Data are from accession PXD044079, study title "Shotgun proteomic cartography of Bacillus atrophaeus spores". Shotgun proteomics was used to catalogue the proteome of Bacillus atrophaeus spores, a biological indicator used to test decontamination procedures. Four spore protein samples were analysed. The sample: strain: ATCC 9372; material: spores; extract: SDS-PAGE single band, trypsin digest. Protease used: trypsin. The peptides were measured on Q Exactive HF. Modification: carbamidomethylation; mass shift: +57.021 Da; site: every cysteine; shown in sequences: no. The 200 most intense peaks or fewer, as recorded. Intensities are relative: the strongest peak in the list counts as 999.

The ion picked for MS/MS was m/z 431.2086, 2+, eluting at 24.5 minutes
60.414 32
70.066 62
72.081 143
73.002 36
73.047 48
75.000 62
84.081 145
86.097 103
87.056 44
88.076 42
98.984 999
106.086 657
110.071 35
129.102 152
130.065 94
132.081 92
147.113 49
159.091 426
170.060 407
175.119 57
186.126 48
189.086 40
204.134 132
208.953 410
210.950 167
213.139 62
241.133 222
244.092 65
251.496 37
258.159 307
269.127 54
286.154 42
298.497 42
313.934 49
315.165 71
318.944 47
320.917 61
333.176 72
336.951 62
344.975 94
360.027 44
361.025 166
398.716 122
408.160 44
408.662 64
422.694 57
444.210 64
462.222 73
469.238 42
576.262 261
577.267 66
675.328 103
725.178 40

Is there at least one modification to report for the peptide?
The answer is no.

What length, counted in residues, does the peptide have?
The peptide has 7 residues.

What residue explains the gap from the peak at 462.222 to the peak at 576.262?
Observed difference: 114.040. Matching residue: asparagine (N). Residue mass: 114.043.

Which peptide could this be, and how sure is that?
WVNEEGK
Assignment confidence: 99%

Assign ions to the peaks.
147.11 [y1], 204.13 [y2], 333.18 [y3], 462.22 [y4], 576.26 [y5], 675.33 [y6], 286.15 [b2], 129.10 [y1-H2O], 315.17 [y3-H2O], 444.21 [y4-H2O], 258.16 [a2], 422.69 [precursor-NH3++], 72.08 [Imm-V], 84.08 [Imm-K-NH3], 87.06 [Imm-N], 159.09 [Imm-W], 577.27 [y5 isotope]

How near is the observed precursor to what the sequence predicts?
The deviation from the calculated m/z of 431.2087 is -0.2 ppm.

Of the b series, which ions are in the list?
b2.